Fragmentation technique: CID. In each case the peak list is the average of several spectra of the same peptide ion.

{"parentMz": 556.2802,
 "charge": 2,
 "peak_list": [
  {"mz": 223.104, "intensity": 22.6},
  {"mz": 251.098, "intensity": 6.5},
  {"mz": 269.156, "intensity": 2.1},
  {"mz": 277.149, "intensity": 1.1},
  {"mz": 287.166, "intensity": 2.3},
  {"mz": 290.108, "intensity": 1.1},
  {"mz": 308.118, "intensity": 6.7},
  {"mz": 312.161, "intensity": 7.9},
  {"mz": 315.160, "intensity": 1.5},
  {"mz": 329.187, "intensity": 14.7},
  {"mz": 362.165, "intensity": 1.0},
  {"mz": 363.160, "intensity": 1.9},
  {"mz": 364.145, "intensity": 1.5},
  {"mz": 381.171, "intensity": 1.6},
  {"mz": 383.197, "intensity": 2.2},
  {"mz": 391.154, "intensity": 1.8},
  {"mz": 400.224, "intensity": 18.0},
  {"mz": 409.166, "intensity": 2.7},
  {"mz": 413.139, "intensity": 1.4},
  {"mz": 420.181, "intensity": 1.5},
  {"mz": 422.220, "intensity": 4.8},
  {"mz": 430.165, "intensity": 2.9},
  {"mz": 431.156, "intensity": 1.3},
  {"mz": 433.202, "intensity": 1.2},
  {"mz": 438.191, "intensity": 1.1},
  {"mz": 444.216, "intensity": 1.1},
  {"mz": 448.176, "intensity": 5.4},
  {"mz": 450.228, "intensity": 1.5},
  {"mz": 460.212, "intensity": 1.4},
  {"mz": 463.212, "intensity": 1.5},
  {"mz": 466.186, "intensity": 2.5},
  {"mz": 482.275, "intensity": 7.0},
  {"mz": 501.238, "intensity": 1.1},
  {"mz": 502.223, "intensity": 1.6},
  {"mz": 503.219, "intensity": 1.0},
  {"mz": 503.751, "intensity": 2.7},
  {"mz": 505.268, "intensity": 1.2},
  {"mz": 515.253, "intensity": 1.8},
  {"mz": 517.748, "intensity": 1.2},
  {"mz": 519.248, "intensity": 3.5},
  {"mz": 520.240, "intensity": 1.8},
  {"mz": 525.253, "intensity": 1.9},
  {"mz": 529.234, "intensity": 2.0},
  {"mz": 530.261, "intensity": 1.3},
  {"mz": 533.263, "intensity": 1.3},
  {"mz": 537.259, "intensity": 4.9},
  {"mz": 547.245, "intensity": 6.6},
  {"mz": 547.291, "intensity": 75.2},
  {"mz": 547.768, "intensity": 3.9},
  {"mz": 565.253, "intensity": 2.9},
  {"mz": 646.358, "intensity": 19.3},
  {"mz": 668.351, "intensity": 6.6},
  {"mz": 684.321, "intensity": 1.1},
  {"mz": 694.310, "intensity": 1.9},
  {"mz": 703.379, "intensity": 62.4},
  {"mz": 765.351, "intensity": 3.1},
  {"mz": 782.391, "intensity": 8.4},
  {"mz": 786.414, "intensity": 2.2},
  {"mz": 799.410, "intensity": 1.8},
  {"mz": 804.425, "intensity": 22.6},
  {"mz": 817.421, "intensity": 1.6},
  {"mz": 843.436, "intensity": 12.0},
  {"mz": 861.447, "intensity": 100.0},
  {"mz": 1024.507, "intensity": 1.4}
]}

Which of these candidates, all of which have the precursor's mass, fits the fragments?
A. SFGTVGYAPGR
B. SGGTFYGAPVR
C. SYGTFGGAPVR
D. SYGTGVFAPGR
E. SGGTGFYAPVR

D, that is, SYGTGVFAPGR.

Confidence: almost certain, 99%
Peak assignments:
329.187  y3
400.224  y4
547.291  y5
646.358  y6
703.379  y7
804.425  y8
861.447  y9
1024.507  y10
251.098  b2
308.118  b3
409.166  b4
466.186  b5
565.253  b6
312.161  y3-NH3
383.197  y4-NH3
530.261  y5-NH3
786.414  y8-H2O
843.436  y9-H2O
422.220  y9-H2O++
503.751  y10-H2O++
290.108  b3-H2O
391.154  b4-H2O
448.176  b5-H2O
547.245  b6-H2O
694.310  b7-H2O
765.351  b8-H2O
223.104  a2
381.171  a4
438.191  a5
537.259  a6
315.160  int GTGV